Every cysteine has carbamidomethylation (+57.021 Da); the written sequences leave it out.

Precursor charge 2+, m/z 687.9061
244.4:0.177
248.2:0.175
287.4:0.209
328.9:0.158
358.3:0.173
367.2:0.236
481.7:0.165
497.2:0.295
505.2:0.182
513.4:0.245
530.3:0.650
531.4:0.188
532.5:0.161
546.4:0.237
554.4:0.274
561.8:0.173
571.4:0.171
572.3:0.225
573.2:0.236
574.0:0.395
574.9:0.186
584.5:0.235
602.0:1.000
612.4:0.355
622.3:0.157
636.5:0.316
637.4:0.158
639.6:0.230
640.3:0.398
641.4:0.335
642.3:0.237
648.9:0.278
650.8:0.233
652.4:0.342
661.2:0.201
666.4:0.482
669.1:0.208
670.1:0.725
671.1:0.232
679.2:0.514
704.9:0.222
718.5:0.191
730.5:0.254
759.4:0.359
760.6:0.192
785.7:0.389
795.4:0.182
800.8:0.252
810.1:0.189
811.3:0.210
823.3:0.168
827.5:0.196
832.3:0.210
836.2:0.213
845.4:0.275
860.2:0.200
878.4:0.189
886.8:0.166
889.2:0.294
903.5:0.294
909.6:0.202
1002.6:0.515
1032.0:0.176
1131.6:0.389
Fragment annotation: y4 (513.4), y5 (612.4), y6 (759.4), y8 (1002.6), y9 (1131.6), y10++ (602.0), b8-NH3 (845.4), precursor-H2O++ (679.2), y6 isotope (760.6)
Match: TAAENEFVLLK[Label:13C(6)]K[Label:13C(6)]
ID confidence: 99%
Modifications: a heavy SILAC label on K11 and a heavy SILAC label on K12
Chemical formula: C50[13C]12H103N15O19
Theoretical neutral mass: 1373.7957 Da
Precursor mass error: +1.4 ppm
Matched intensity: 22%
Observed mass: 1373.798 Da

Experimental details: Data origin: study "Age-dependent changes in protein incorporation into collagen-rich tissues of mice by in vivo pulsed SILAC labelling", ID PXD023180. Material from Mus musculus was analysed. Male mice were fed a heavy-lysine SILAC diet for 3-week pulses at different ages (weaning to 7 weeks, with or without a 3-week light chase; 12–15 weeks; 42–45 weeks). The study measured new protein incorporation into cartilage, bone, skin and plasma to follow proteome turnover during skeletal growth and ageing. Sample details: treatment: pulsed SILAC heavy lysine diet. Digestion was done with trypsin. Fragmentation type: CID. Expect fragment mass errors of up to 0.5 m/z.